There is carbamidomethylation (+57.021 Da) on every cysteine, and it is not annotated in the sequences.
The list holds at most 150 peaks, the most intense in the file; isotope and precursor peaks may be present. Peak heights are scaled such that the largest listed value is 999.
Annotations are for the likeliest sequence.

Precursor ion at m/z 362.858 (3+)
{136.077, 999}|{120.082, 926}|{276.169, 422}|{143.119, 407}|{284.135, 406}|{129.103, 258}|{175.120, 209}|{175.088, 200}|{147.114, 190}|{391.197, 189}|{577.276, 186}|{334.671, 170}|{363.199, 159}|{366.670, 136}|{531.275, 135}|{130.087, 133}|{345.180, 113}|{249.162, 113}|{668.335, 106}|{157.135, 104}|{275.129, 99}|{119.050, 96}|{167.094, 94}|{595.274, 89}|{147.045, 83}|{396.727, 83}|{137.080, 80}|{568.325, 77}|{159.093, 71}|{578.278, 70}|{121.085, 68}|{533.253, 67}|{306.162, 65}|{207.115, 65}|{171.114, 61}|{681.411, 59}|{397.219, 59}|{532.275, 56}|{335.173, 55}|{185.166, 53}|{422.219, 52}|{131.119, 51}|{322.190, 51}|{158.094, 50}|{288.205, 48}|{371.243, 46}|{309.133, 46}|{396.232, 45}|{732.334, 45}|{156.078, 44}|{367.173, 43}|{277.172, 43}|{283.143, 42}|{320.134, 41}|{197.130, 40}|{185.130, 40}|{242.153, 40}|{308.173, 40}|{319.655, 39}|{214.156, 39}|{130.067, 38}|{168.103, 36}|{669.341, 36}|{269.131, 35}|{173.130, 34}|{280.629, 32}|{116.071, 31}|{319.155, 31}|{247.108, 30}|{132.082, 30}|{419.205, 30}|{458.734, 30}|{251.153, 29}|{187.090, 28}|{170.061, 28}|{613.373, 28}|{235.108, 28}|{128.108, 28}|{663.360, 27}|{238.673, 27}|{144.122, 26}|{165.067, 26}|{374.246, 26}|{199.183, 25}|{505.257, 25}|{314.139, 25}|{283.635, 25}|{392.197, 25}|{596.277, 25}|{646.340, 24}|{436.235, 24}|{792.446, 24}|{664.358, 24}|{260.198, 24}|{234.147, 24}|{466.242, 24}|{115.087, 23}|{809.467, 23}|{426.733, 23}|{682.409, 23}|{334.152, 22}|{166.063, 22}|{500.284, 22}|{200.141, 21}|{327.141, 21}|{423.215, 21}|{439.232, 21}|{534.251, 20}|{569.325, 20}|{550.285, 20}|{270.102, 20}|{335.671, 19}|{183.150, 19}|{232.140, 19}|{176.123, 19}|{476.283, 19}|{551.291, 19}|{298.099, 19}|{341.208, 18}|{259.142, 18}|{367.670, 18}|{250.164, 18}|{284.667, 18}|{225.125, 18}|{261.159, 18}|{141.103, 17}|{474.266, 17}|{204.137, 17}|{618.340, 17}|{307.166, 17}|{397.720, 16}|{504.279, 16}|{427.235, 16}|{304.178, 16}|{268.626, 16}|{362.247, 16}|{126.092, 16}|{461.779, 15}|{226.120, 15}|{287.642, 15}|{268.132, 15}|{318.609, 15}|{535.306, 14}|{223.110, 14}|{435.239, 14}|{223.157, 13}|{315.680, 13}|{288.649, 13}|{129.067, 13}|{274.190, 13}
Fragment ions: 143.119: a2; 144.122: a2 iso1; 158.094: y1-NH3; 171.114: b2; 175.120: y1; 176.123: y1 iso1; 214.156: a3; 242.153: b3; 288.205: y2; 334.671: y5-CH4SO(2+); 335.173: y5-CH4SO(2+) iso1; 366.670: y5(2+); 367.173: y5(2+) iso1; 371.243: y3-CH4SO; 423.215: y6(2+); 426.733: y7-CH4SO(2+); 427.235: y7-CH4SO(2+) iso1; 435.239: y3; 458.734: y7(2+); 531.275: y4-CH4SO; 532.275: y4-CH4SO iso1; 595.274: y4; 596.277: y4 iso1; 668.335: y5-CH4SO; 669.341: y5-CH4SO iso1; 732.334: y5
Sequences that fit:
* GLALHCM[+15.9949]IR, probability 0.90
Mods: oxidation on M7; Matched intensity: 20%; Taxon: Bombyx mori; Observed mass: 1085.552 Da

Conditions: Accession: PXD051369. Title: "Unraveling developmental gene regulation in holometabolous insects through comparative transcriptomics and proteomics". Sample species: Bombyx mori. Sample conditions: material: whole animal; time: egg, freshly laid (white); stage: egg. Proteins were proteolysed with trypsin. Run on Orbitrap Exploris 480, fragmented with HCD.